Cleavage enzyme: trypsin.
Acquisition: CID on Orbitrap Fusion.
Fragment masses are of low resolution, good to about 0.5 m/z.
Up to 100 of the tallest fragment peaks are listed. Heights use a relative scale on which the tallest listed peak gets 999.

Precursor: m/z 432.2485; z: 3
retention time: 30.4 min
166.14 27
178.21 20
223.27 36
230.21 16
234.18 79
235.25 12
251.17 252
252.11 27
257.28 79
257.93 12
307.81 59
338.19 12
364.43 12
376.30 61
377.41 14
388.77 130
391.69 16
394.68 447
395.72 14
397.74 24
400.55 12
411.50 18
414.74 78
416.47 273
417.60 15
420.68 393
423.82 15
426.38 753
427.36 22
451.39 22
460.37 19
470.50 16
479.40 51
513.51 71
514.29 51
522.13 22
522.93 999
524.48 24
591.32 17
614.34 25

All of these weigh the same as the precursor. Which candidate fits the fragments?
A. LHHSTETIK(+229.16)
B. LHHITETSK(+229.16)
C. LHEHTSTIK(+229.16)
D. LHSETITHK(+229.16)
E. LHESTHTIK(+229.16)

Option D.

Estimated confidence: 99%
Ion assignments: 522.93 (y7²⁺) | 426.38 (parent-H2O³⁺) | 394.68 (y8³⁺) | 251.17 (b2) | 388.77 (y8-H2O³⁺) | 257.28 (y2²⁺) | 414.74 (y5²⁺) | 513.51 (y2) | 376.30 (y1) | 479.40 (y6²⁺) | 223.27 (a2) | 614.34 (y3) | 377.41 (y1+i)